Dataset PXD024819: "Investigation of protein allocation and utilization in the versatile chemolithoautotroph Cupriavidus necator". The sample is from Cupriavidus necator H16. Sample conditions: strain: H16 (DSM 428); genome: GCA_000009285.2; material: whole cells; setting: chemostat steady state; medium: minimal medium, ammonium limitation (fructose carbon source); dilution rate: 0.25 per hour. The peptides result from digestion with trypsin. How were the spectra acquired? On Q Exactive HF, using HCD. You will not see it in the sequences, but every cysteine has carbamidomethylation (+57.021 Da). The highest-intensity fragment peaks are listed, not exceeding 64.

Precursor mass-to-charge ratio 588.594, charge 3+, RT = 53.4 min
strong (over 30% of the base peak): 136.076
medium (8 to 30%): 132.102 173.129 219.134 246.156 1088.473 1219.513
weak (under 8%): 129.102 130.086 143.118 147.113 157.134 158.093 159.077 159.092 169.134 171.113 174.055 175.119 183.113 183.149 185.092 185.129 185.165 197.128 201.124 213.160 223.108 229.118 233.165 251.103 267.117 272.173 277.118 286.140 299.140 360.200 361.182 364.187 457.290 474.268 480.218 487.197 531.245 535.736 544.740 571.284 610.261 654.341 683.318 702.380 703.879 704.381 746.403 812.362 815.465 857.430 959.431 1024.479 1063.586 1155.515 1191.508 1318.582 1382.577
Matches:
1) M[+15.9949]TTHPVEFEMYYSL - 0.99
Chemical formula: C80H114N16O25S2; Bonds covered: 9 of 13; Residues the ladder does not order: M1-H4, P5-V6
Annotated peaks: 132.102: y1; 136.076: Y immonium; 169.134: internal PV-CO; 185.092: b2-CH4SO; 197.128: internal PV; 201.124: y2-H2O; 219.134: y2; 223.108: internal YS-CO; 229.118: internal VE; 251.103: internal YS; 277.118: internal EF; 286.140: b3-CH4SO; 364.187: y3-H2O; 480.218: b8(2+); 487.197: b4; 535.736: b9-H2O(2+); 544.740: b9(2+); 610.261: b10(2+); 683.318: b6; 812.362: b7; 959.431: b8; 1024.479: b9-CH4SO; 1088.473: b9; 1155.515: b10-CH4SO; 1219.513: b10; 1318.582: b11-CH4SO; 1382.577: b11